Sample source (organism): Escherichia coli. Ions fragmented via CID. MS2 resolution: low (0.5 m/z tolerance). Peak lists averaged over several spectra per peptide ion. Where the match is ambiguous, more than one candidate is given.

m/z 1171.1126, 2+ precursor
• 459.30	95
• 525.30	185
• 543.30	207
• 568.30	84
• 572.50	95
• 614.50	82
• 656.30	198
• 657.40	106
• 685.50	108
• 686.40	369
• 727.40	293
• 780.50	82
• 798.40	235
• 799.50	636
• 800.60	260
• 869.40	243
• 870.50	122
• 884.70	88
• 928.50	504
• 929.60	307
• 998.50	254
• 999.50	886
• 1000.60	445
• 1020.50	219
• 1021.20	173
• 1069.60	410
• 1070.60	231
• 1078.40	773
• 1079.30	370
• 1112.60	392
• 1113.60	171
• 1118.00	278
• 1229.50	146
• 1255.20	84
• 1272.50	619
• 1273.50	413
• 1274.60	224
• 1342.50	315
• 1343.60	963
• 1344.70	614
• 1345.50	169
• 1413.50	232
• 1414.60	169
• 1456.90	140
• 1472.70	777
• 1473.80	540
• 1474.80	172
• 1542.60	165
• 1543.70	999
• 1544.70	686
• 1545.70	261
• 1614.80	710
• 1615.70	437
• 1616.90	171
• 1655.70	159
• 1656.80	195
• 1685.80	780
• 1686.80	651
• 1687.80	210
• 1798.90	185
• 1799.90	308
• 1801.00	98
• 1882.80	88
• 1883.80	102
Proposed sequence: ADDKLIAAAEAC(+57.02)IAELNLNAVR
Conf.: 0.99
Mods: carbamidomethylation on C12; Molecular formula: C99H169N29O34S; Theoretical neutral mass: 2340.2107 Da; Intensity explained: 83%; From protein: 5'-methylthioadenosine/S-adenosylhomocysteine nucleosidase (mtnN, P0AF12); Location: 121-142; Protein's organism: Escherichia coli; Order not fixed by the main ion series: A1-D2, K4-L5, N19-R22
Fragment annotation: y(4) (459.30), b(5)-H2O (525.30), b(5) (543.30), y(5) (572.50), b(6) (656.30), b(6) iso1 (657.40), y(6) (686.40), b(7) (727.40), b(8)-H2O (780.50), b(8) (798.40), y(7) (799.50), y(7) iso1 (800.60), b(9) (869.40), b(9) iso1 (870.50), y(8) (928.50), y(8) iso1 (929.60), b(10) (998.50), y(9) (999.50), y(9) iso1 (1000.60), y(19)^2 (1020.50), b(11) (1069.60), b(11) iso1 (1070.60), y(20)^2 (1078.40), y(10) (1112.60), y(10) iso1 (1113.60), b(12) (1229.50), y(11) (1272.50), y(11) iso1 (1273.50), b(13) (1342.50), y(12) (1343.60), y(12) iso1 (1344.70), y(13) (1472.70), y(13) iso1 (1473.80), b(15) (1542.60), y(14) (1543.70), y(14) iso1 (1544.70), y(15) (1614.80), y(15) iso1 (1615.70), b(16) (1655.70), b(16) iso1 (1656.80), y(16) (1685.80), y(16) iso1 (1686.80), y(17) (1798.90), b(18) (1882.80), b(18) iso1 (1883.80)